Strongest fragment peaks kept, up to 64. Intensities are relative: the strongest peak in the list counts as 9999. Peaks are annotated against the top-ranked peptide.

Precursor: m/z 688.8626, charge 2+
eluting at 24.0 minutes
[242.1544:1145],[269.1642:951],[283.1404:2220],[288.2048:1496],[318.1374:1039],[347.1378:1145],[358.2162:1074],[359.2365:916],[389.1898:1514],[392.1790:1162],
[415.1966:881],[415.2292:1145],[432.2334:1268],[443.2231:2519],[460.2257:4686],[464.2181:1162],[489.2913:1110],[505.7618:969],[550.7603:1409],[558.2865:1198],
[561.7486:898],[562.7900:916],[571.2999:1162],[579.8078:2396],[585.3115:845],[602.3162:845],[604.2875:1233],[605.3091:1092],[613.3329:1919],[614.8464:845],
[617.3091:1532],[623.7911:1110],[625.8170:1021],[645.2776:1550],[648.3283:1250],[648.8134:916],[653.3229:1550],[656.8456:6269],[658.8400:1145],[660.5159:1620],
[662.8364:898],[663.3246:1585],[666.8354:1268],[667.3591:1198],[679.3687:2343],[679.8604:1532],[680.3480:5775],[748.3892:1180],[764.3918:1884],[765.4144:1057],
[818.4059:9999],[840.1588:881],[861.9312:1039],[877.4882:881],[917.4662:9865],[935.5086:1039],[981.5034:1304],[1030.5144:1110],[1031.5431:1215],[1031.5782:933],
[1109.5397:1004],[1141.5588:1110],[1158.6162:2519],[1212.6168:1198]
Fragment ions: 917.4662 (y8-NH3) | 680.3480 (prec-NH3^2) | 443.2231 (b4) | 613.3329 (b6) | 764.3918 (y6) | 679.8604 (prec-H2O^2) | 550.7603 (b10-NH3^2) | 1212.6168 (b11-H2O) | 415.2292 (a4) | 1030.5144 (b9) | 877.4882 (y7)
Matches:
1. KANEGLTW(ox)NSLK, probability 0.30
Observed mass: 1375.711 Da

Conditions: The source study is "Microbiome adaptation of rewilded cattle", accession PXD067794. Sample: Bos taurus. For digestion, trypsin was used. The measurements were made on timsTOF Pro.